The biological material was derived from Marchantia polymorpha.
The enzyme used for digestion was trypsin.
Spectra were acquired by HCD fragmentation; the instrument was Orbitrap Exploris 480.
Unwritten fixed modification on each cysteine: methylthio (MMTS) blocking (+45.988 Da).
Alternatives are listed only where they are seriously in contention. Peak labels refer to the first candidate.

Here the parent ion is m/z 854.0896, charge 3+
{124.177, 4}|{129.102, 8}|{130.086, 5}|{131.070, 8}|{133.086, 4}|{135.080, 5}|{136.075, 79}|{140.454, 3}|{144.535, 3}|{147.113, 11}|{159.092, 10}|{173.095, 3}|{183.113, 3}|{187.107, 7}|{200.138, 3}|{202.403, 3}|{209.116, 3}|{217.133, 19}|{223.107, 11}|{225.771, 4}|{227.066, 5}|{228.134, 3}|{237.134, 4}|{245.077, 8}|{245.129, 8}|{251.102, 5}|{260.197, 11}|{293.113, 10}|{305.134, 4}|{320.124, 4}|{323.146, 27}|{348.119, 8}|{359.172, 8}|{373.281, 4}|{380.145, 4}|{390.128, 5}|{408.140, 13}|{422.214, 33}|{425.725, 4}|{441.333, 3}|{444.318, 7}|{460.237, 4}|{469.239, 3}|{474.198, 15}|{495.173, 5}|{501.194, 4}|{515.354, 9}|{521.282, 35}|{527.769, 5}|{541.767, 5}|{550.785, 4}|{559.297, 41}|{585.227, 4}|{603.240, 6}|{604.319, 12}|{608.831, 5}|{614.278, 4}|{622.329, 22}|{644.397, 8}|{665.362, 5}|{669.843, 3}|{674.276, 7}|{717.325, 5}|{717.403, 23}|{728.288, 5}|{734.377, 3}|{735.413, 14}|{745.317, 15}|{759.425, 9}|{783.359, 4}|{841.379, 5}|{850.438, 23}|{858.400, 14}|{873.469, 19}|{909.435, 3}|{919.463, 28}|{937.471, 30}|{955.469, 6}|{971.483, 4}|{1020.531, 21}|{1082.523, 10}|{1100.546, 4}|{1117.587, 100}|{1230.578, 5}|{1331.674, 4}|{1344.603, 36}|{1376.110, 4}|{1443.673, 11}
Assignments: 147.11 is y1, 260.20 is y2, 373.28 is y3, 444.32 is y4, 515.35 is y5, 644.40 is y6, 759.43 is y7, 873.47 is y8, 1020.53 is y9, 1117.59 is y10, 559.30 is y10^2, 608.83 is y11^2, 1331.67 is y12, 323.15 is b3, 422.21 is b4, 521.28 is b5, 622.33 is b6, 735.41 is b7, 850.44 is b8, 425.73 is b8^2, 937.47 is b9, 469.24 is b9^2, 1344.60 is b12, 1443.67 is b13, 129.10 is y1-H2O, 130.09 is y1-NH3, 550.79 is y10-NH3^2, 305.13 is b3-H2O, 604.32 is b6-H2O, 717.40 is b7-H2O, 919.46 is b9-H2O, 460.24 is b9-H2O^2, 1082.52 is b10-H2O, 541.77 is b10-H2O^2, 217.13 is internal PF-CO, 223.11 is internal SY-CO, 227.07 is internal ED-H2O, 237.13 is internal HV, 245.08 is internal ED, 245.13 is internal PF, 251.10 is internal SY, 293.11 is internal YE, 359.17 is internal PFN, 380.15 is internal SYE, 390.13 is internal YED-H2O, 408.14 is internal YED, 474.20 is internal PFND, 495.17 is internal DSYE, 603.24 is internal PFNDE, 674.28 is internal PFNDEA, 136.08 is Imm-Y
Candidates, best first:
* NAHVVTIDSYEDVPFNDEAALLK (confidence 99%)
PTMs: none | Molecular formula: C114H174N28O39 | Share of listed intensity explained: 81% | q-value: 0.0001 | Protein match: Granulins domain-containing protein (AXG93_223s1220, A0A176W807) | Measured neutral mass: 2559.247 Da